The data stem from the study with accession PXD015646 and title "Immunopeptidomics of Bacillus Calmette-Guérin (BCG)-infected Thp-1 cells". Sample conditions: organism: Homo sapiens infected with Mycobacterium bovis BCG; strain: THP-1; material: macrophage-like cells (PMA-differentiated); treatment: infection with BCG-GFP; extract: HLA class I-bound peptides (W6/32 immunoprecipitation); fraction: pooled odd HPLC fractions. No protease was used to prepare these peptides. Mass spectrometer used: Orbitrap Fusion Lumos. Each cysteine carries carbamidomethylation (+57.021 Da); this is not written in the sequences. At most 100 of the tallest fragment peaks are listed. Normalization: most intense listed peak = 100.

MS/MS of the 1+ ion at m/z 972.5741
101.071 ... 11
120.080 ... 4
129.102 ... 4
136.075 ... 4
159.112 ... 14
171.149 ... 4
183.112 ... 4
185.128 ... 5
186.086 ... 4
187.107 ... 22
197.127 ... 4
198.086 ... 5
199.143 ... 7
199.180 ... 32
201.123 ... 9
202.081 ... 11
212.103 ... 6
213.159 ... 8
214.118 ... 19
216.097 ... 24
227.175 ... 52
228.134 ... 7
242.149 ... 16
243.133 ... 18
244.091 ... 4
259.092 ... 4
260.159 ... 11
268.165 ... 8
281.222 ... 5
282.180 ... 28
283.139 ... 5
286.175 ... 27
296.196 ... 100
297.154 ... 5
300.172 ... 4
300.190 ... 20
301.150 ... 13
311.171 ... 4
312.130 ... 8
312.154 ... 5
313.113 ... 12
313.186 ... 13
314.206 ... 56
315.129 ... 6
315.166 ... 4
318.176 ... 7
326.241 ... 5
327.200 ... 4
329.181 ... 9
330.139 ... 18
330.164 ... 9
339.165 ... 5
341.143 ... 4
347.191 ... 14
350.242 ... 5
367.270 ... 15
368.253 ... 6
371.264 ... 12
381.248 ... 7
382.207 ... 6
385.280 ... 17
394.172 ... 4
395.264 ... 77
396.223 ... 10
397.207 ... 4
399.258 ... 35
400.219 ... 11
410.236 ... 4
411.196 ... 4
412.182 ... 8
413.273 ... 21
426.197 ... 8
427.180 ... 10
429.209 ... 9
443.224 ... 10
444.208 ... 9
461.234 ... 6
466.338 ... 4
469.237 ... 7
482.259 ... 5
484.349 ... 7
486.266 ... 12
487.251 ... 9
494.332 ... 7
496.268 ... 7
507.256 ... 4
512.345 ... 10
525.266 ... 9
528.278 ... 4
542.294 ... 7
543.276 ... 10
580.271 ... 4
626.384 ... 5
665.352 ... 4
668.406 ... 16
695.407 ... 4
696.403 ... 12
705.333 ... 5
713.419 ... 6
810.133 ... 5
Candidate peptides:
- ILSVVNSQL (99%)
Calculated monoisotopic mass: 971.5651 Da
Error: +1.7 ppm
Stretches of unproven order: Q8-L9
Identified fragments: b4-H2O 395.264, b3 314.206, b2 227.175, internal LSVV 399.258, a2 199.180, internal LSV-H2O 282.180, internal SVV 286.175, b4 413.273, internal LSV 300.190, internal NSQ 330.139, a4 385.280, y2-H2O 242.149, y3 347.191, internal VNS 301.150, internal VVN 313.186, y2 260.159, internal SVVN 400.219, Q immonium 101.071, y4-H2O 443.224, y5-NH3 543.276, b5 512.345, y4-NH3 444.208, internal VNSQ 429.209, y3-H2O 329.181, internal NSQ-H2O 312.130, internal SVV-H2O 268.165, a5 484.349, y5-H2O 542.294, b5-H2O 494.332, y4 461.234, b7 713.419, b6 626.384, internal VNS-H2O 283.139, b7-H2O 695.407